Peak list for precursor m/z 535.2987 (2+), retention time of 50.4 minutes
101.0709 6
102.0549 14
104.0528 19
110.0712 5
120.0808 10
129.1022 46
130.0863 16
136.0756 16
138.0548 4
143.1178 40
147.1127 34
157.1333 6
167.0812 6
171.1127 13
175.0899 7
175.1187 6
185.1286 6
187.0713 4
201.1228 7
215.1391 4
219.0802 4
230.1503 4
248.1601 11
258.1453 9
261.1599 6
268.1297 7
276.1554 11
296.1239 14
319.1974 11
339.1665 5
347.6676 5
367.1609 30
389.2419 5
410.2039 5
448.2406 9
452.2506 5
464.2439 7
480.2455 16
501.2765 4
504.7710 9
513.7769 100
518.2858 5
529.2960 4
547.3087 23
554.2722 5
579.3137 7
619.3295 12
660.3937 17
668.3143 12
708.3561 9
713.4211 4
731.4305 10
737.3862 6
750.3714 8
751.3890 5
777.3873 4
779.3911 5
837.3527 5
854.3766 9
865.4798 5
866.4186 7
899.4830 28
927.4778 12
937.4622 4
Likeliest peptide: AVGE[Dehydrated]AIVEATK
ID confidence: 85%
Could also be: none of these, 15%
Monoisotopic mass: 1068.5815 Da
Mass error: +1.2 ppm
Matched intensity: 40%
Precursor neutral mass: 1068.583 Da
Order taken from the database: A1-V2, G3-E4
Labelled peaks: 147.1127 -> y1 | 248.1601 -> y2 | 319.1974 -> y3 | 448.2406 -> y4 | 547.3087 -> y5 | 660.3937 -> y6 | 731.4305 -> y7 | 899.4830 -> y9 | 171.1127 -> b2 | 339.1665 -> b4 | 410.2039 -> b5 | 129.1022 -> y1-H2O | 130.0863 -> y1-NH3 | 230.1503 -> y2-H2O | 529.2960 -> y5-H2O | 713.4211 -> y7-H2O | 143.1178 -> a2 | 268.1297 -> internal VGE[Dehydrated] | 102.0549 -> imm E

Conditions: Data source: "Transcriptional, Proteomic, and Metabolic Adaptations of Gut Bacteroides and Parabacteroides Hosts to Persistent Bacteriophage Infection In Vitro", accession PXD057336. The proteins were cleaved with trypsin. Acquisition: HCD on Orbitrap Exploris 480.